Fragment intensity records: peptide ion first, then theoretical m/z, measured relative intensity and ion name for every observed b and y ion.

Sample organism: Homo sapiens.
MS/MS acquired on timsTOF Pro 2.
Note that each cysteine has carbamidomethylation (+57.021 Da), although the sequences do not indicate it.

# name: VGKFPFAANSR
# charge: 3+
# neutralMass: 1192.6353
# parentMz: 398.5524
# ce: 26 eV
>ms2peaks
262.151 = 389 [y2], 285.192 = 195 [b3],
376.194 = 583 [y3], 432.261 = 230 [b4],
447.231 = 442 [y4], 455.233 = 371 [y8++],
518.268 = 999 [y5], 519.280 = 203 [y9++],
529.313 = 88 [b5], 665.337 = 460 [y6],
676.382 = 106 [b6], 747.419 = 88 [b7],
762.389 = 380 [y7]

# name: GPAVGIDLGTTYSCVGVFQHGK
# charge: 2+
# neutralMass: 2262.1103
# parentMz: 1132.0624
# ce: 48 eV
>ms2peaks
382.208 = 983 [b5], 469.252 = 790 [y4],
610.320 = 999 [b7], 616.320 = 370 [y5],
723.404 = 483 [b8], 772.410 = 177 [y7],
1382.652 = 532 [y12], 1653.805 = 338 [y15]

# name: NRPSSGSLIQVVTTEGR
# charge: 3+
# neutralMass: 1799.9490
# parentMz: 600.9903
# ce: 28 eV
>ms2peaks
271.151 = 603 [b2], 400.206 = 368 [b8++],
456.749 = 330 [b9++], 462.231 = 226 [y4],
520.778 = 396 [b10++], 563.278 = 782 [y5],
570.312 = 707 [b11++], 599.290 = 217 [b6],
662.347 = 999 [y6], 686.322 = 245 [b7],
761.415 = 622 [y7], 799.406 = 198 [b8],
889.474 = 452 [y8], 912.490 = 198 [b9],
1002.558 = 104 [y9], 1040.548 = 122 [b10]

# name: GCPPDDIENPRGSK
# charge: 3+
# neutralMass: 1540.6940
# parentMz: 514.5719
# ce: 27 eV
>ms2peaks
447.267 = 139 [y4], 450.749 = 409 [y8++],
508.262 = 51 [y9++], 544.320 = 42 [y5],
614.302 = 658 [y11++], 658.363 = 181 [y6],
662.828 = 999 [y12++], 787.406 = 46 [y7],
900.490 = 185 [y8], 1015.517 = 118 [y9],
1130.544 = 215 [y10], 1227.596 = 89 [y11]

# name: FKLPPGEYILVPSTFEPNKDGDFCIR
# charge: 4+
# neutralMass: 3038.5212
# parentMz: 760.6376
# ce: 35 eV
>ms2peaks
276.171 = 422 [b2], 385.216 = 406 [b7++],
389.255 = 463 [b3], 466.747 = 317 [b8++],
486.307 = 284 [b4], 505.740 = 471 [y8++],
523.289 = 414 [b9++], 562.761 = 211 [y9++],
579.832 = 723 [b10++], 583.360 = 260 [b5],
595.302 = 609 [y4], 611.288 = 439 [y10++],
629.366 = 252 [b11++], 640.382 = 89 [b6],
675.809 = 227 [y11++], 749.343 = 650 [y12++],
767.350 = 382 [y6], 769.424 = 187 [b7],
799.867 = 487 [y13++], 843.383 = 569 [y14++],
882.377 = 187 [y7], 891.909 = 999 [y15++],
932.488 = 950 [b8], 941.444 = 430 [y16++],
997.986 = 81 [y17++], 1045.572 = 382 [b9],
1054.528 = 406 [y18++], 1124.515 = 317 [y9],
1136.059 = 81 [y19++], 1158.656 = 674 [b10],
1221.568 = 106 [y10], 1257.724 = 585 [b11],
1350.611 = 195 [y11], 1598.727 = 89 [y13]

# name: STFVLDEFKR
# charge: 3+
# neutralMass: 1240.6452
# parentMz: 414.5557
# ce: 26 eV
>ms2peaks
303.214 = 526 [y2], 404.222 = 149 [y6++],
450.282 = 607 [y3], 579.325 = 999 [y4],
694.352 = 891 [y5], 807.436 = 175 [y6],
906.504 = 554 [y7]

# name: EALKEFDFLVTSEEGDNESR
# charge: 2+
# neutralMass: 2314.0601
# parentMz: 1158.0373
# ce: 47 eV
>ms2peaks
505.237 = 641 [y4], 718.377 = 999 [b6],
806.328 = 415 [y7], 833.404 = 434 [b7],
935.370 = 584 [y8], 980.472 = 189 [b8],
1123.450 = 735 [y10], 1192.625 = 547 [b10],
1222.518 = 622 [y11], 1380.705 = 207 [b12],
1482.671 = 189 [y13]

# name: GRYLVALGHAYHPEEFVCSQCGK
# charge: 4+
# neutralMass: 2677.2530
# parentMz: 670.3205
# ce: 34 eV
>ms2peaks
364.165 = 850 [y3], 377.193 = 315 [b3],
387.237 = 421 [b7++], 484.277 = 999 [b9++],
490.277 = 386 [b4], 492.223 = 868 [y4],
519.796 = 377 [b10++], 579.255 = 403 [y5],
589.346 = 701 [b5], 601.327 = 219 [b11++],
660.383 = 237 [b6], 669.857 = 430 [b12++],
739.286 = 517 [y6], 739.314 = 228 [y12++],
773.467 = 403 [b7], 782.905 = 456 [b14++],
820.845 = 131 [y13++], 830.488 = 219 [b8],
838.355 = 587 [y7], 847.426 = 421 [b15++],
920.960 = 526 [b16++], 953.404 = 245 [y16++],
967.547 = 228 [b9], 1114.466 = 88 [y9],
1201.648 = 315 [b11], 1338.707 = 88 [b12],
1340.561 = 184 [y11]

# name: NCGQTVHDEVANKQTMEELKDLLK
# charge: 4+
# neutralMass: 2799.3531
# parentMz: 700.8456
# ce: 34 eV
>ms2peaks
260.197 = 131 [y2], 275.081 = 802 [b2],
332.102 = 999 [b3], 365.247 = 880 [y6++],
373.281 = 736 [y3], 488.308 = 131 [y4],
521.206 = 657 [b9++], 610.334 = 552 [y10++],
616.403 = 276 [y5], 674.363 = 552 [y11++],
729.487 = 302 [y6], 738.411 = 657 [y12++],
830.951 = 736 [y14++], 858.529 = 841 [y7],
987.572 = 145 [y8], 1041.405 = 605 [b9],
1071.049 = 552 [y18++], 1120.583 = 670 [y19++],
1219.660 = 355 [y10], 1347.719 = 302 [y11]

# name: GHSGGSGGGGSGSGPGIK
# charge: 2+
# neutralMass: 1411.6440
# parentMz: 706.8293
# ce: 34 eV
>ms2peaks
396.163 = 166 [b5], 483.195 = 999 [b6],
711.281 = 166 [b10], 1131.539 = 151 [y15],
1218.571 = 802 [y16]

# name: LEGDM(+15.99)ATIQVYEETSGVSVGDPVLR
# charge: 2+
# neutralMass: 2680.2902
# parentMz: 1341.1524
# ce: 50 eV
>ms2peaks
484.324 = 709 [y4], 656.373 = 999 [y6],
842.473 = 811 [y8], 941.541 = 550 [y9],
975.445 = 319 [b9], 998.563 = 159 [y10],
1074.514 = 362 [b10], 1444.728 = 333 [y14]

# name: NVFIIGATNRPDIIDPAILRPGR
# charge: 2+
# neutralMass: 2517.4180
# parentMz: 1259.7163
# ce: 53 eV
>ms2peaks
329.193 = 999 [y3], 879.552 = 775 [y8],
1086.605 = 224 [b10], 1220.747 = 224 [y11],
1639.880 = 245 [b15]

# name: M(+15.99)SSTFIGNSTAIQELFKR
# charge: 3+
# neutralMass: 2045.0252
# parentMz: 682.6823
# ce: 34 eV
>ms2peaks
322.107 = 999 [b3], 423.154 = 235 [b4],
450.282 = 694 [y3], 467.279 = 670 [y7++],
502.798 = 259 [y8++], 563.366 = 353 [y4],
596.838 = 282 [y10++], 653.859 = 588 [y11++],
682.370 = 341 [y12++], 692.409 = 494 [y5],
738.912 = 306 [y13++], 740.328 = 470 [b7],
812.446 = 341 [y14++], 820.468 = 588 [y6],
862.970 = 482 [y15++], 906.486 = 259 [y16++],
933.552 = 294 [y7], 1004.589 = 752 [y8],
1105.636 = 353 [y9], 1192.668 = 517 [y10],
1306.711 = 118 [y11], 1363.733 = 458 [y12]

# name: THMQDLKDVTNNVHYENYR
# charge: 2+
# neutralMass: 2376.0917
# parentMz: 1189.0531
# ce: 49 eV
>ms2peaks
613.240 = 937 [b5], 726.324 = 624 [b6],
881.390 = 999 [y6], 1309.592 = 208 [y10],
1408.660 = 208 [y11], 1523.687 = 208 [y12]